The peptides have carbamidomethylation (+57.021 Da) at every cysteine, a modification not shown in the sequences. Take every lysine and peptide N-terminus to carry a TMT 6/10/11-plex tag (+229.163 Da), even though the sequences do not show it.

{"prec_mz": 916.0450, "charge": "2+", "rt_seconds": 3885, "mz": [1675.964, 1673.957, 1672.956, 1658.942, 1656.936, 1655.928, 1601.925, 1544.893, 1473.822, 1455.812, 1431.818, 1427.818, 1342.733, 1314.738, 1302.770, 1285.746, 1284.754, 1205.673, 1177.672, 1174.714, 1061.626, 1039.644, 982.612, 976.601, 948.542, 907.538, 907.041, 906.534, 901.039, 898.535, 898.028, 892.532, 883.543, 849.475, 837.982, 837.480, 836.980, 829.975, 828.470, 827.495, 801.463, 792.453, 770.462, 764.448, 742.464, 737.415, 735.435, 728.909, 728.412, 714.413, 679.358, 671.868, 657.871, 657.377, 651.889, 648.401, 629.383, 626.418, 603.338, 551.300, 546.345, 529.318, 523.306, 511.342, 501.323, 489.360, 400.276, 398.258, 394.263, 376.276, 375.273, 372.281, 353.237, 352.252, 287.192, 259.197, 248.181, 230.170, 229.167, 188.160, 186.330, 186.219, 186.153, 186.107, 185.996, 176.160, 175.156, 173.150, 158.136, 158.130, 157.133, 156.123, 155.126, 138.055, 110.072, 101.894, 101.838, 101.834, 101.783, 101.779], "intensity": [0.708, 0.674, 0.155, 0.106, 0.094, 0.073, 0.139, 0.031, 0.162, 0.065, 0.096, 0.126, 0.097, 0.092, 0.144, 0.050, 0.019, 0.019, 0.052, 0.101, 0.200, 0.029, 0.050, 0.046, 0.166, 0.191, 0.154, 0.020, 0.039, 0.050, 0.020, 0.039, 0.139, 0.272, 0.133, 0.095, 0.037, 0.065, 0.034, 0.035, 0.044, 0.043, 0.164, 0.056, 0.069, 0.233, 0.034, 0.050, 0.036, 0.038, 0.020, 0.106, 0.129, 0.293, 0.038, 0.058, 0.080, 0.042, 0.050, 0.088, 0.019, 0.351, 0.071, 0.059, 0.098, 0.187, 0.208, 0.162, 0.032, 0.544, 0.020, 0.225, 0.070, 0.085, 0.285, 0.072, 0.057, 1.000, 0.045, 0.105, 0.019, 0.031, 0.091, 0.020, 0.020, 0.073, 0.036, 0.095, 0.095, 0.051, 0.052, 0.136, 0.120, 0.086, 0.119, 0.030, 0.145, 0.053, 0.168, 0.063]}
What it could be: no peptide assigned
Measured neutral mass: 1830.075 Da

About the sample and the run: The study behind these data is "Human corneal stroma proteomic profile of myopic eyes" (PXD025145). Taxonomy: Homo sapiens. Lenticule stroma pooled, SDT lysis, FASP trypsin digestion, TMT labelling (6 channels), high-pH reversed-phase fractionation; nano-LC C18, Q Exactive positive mode, data-dependent top-10 HCD. Experimental condition: run type: fraction series; material: corneal stroma tissue (surgical lenticule); clinical group: myopia; tmt channels: low myopia (3 pools) and high myopia (3 pools); fraction: fraction 14. The peptides result from digestion with trypsin. Instrument: Q Exactive, HCD.